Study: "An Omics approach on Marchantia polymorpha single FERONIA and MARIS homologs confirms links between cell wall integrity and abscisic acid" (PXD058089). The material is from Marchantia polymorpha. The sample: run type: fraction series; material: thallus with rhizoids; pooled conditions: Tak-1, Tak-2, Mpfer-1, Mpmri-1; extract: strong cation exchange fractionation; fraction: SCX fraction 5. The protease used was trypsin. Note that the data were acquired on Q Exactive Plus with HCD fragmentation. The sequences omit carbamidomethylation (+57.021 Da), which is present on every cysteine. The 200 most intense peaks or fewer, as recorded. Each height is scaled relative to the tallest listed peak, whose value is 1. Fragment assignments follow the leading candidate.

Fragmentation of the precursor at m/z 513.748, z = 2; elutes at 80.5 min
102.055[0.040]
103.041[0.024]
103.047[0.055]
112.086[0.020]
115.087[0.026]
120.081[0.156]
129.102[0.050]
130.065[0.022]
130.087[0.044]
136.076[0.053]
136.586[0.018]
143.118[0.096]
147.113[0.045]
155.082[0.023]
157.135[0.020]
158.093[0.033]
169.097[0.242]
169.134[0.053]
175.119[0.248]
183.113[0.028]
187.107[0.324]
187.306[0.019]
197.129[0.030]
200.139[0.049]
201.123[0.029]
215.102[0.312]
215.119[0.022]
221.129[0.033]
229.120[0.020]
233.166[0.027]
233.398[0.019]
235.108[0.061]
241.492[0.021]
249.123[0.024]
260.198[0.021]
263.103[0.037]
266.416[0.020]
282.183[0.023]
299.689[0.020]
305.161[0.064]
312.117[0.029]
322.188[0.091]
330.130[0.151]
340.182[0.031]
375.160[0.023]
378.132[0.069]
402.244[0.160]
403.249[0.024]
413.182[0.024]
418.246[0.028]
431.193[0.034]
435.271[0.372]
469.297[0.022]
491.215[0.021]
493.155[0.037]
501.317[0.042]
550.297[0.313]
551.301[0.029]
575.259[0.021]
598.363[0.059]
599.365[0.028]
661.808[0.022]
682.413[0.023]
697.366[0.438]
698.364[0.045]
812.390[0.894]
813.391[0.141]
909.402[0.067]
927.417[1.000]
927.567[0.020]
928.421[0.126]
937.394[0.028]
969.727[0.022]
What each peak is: 927.417 [y7], 812.390 [y6], 697.366 [y5], 435.271 [y3], 187.107 [a2], 550.297 [y4], 215.102 [b2], 175.119 [y1], 120.081 [immonium F], 330.130 [b3], 813.391 [y6 M+1], 928.421 [y7 M+1], 322.188 [y2], 909.402 [y7-H2O], 305.161 [y2-NH3], 235.108 [int(DF-CO)], 698.364 [y5 M+1], 493.155 [int(DDFD)], 263.103 [int(DF)], 158.093 [y1-NH3], 340.182 [y5-H2O^2+], 201.123 [int(DL-CO)], 312.117 [b3-H2O], 551.301 [y4 M+1], 418.246 [y3-NH3], 491.215 [int(DFDL)], 112.086 [immonium R-NH3], 229.120 [int(DL)]
First choice: VDDFDLFR
ID confidence: 0.99
Competing matches: n/a
Modifications: none
Elemental formula: C47H67N11O15
Backbone bonds with an ion: 7 of 7
Protein match: Pantothenate kinase 2 (Mp_3g24740, A0AAF6B4G1)
Species: Marchantia polymorpha
Residues the ladder does not order: none